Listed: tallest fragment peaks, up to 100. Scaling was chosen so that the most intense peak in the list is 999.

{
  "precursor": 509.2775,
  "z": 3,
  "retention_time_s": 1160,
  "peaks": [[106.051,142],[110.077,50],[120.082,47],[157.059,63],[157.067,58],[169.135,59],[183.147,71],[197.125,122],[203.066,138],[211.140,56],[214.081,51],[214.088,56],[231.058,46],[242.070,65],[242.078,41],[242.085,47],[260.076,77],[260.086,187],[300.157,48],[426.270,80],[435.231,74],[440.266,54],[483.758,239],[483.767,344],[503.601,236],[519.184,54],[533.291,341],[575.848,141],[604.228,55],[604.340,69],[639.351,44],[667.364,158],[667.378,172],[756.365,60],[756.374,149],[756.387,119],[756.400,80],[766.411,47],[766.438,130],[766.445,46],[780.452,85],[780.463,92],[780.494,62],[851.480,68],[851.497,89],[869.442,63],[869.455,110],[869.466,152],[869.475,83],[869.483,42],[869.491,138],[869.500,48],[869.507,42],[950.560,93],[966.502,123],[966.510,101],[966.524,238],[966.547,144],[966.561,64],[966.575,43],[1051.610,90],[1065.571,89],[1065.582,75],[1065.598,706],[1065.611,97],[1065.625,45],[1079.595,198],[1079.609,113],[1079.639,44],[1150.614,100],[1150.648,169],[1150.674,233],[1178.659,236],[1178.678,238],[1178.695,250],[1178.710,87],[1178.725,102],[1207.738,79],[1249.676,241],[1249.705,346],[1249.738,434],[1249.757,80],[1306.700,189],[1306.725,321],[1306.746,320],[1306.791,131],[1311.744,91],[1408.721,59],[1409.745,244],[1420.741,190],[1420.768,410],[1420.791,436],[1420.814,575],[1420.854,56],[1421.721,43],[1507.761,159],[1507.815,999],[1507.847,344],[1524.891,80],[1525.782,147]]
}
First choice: VPLYRHIADLAGNS
Posterior probability: 99%
Alternatives: nothing close
PTMs: none
Calculated mass: 1524.8049 Da
From protein: Alpha-enolase (ENO1, P06733)
Precursor neutral mass: 1524.811 Da
Peak assignments: y1 (106.05), b2 (197.13), b6 (766.44), b7++ (440.27), b8 (950.56), b9 (1065.58), b9++ (533.29), b10 (1178.66), b11 (1249.71), b12 (1306.73), b13 (1420.77), y2-NH3 (203.07), y3-NH3 (260.09), y13-H2O (1408.72), y13-NH3 (1409.75), a2 (169.14), a10 (1150.67), precursor-NH3+++ (503.60), int(IAD) (300.16), int(PLYRH) (667.36), int(PLYRHI) (780.45)

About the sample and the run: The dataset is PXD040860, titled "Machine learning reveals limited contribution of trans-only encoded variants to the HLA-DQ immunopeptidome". The sample was prepared from Homo sapiens. The sample: run type: fraction series; strain: IHW09063; material: HLA-homozygous B lymphoblastoid cells; medium: RPMI with 15% fetal bovine serum and sodium pyruvate; extract: HLA-DQ-bound peptides (SPVL3 antibody affinity eluate); fraction: RP-HPLC fraction 21. Digestion enzyme: none used. Instrument for these spectra: TripleTOF 5600.